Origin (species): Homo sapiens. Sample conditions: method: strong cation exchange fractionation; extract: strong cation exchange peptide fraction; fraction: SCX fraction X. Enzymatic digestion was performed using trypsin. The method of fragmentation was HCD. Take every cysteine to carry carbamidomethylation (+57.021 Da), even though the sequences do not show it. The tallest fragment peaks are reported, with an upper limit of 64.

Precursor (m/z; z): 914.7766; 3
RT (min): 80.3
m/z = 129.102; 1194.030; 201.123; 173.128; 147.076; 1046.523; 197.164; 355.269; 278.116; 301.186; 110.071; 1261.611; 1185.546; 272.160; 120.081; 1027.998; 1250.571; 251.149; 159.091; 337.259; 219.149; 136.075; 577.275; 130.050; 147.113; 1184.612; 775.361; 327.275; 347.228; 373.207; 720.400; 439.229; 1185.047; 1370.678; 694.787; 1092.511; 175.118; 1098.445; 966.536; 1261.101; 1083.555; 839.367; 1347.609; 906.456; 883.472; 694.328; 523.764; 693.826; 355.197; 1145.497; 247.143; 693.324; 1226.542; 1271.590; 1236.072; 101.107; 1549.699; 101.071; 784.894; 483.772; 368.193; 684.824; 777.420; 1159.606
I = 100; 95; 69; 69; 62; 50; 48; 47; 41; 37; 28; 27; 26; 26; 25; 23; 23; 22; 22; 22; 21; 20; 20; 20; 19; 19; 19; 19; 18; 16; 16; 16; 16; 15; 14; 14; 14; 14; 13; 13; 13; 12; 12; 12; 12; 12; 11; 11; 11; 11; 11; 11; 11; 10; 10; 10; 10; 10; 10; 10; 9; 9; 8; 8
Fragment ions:
y1+ 147.113
y3+ 301.186
y14++ 784.894
y16++ 906.456
y18++ 1027.998
y19++ 1092.511
y20++ 1185.546
y21++ 1236.072
y22++ 1271.590
b2+ 201.123
b3+ 272.160
b4+ 373.207
y1-H2O+ 129.102
b4-H2O+ 355.197
a2+ 173.128
immonium Q 101.071
immonium K 101.107
immonium H 110.071
immonium W 159.091
Match: SLATWENEN(deam)KIHCTQTLLEGDGPK
Est. probability: 0.60
Alternatives: SLATWEN(deam)ENKIHCTQTLLEGDGPK, 0.15; SLATWENENKIHCTQ(deam)TLLEGDGPK, 0.15
The peaks do not settle the modification site.
Protein: Cellular retinoic acid-binding protein 1 (CRABP1, P29762)
Protein positions: 84-107
Species: Homo sapiens